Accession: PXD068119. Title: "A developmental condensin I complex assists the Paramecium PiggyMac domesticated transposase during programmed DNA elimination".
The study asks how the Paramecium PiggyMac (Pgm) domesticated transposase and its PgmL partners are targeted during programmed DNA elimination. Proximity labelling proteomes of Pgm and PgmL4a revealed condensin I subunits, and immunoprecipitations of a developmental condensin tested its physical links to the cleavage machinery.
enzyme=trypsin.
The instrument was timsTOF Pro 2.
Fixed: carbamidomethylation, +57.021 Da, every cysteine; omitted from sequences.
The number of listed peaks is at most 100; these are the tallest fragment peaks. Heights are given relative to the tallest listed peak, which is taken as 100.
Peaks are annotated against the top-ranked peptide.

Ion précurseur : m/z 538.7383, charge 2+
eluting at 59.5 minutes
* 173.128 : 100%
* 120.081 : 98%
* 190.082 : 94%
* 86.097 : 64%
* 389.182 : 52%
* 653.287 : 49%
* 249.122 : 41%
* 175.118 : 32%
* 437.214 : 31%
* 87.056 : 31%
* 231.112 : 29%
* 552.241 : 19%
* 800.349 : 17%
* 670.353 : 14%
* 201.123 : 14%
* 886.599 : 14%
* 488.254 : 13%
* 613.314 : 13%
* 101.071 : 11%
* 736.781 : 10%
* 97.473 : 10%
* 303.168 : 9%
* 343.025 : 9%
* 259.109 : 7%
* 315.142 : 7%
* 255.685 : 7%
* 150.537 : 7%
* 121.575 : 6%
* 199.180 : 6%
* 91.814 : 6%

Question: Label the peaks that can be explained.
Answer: 175.12 y1 +R | 437.21 y3 +FD | 552.24 y4 +D | 653.29 y5 +T | 800.35 y6 +F | 259.11 b2-H2O | 249.12 a2 | 120.08 immonium F

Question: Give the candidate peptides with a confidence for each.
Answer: EFFTDFDR
ID confidence: secure, 99%
Not ruled out: n/a